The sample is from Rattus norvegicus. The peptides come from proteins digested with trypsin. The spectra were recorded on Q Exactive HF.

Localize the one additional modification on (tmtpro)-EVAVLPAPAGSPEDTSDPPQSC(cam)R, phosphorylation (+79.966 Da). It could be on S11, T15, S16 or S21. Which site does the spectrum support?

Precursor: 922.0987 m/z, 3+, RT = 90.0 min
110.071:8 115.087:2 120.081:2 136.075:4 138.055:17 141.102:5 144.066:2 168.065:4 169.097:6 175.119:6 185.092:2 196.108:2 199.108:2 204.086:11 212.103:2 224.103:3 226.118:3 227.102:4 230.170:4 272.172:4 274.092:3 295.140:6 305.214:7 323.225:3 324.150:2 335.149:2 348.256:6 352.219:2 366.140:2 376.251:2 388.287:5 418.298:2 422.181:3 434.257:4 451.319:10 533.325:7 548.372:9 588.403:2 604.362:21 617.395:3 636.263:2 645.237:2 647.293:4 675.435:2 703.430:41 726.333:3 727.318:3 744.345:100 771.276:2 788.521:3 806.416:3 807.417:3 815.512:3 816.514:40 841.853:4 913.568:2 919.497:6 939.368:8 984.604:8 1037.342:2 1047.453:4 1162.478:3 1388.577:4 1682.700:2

Assigned site S11: (tmtpro)-EVAVLPAPAGS(ph)PEDTSDPPQSC(cam)R. Compatible with y9 at 1047.453, y10 at 1162.478 and y12 at 1388.577: S11. Not compatible: T15. ion(s): y9 at 1047.453, y10 at 1162.478 and y12 at 1388.577 | fits: S11 | does not fit: S16. For y5 at 647.293, y6 at 744.345 and y12 at 1388.577, S11 gives a match and placement on S21 gives none.

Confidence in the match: confident
Fragment ions:
175.119	y1
335.149	y2
422.181	y3
647.293	y5
324.150	y5^2+
744.345	y6
1047.453	y9
1162.478	y10
1388.577	y12
434.257	b1
533.325	b2
604.362	b3
703.430	b4
816.514	b5
913.568	b6
984.604	b7
726.333	y6-H2O
727.318	y6-NH3
1682.700	y16-H3PO4
841.853	y16-H3PO4^2+
675.435	a4
788.521	a5
141.102	int. PA-CO
169.097	int. PA
199.108	int. PE-CO
226.118	int. PQ
227.102	int. PE
645.237	int. PEDTSD
305.214	whole tag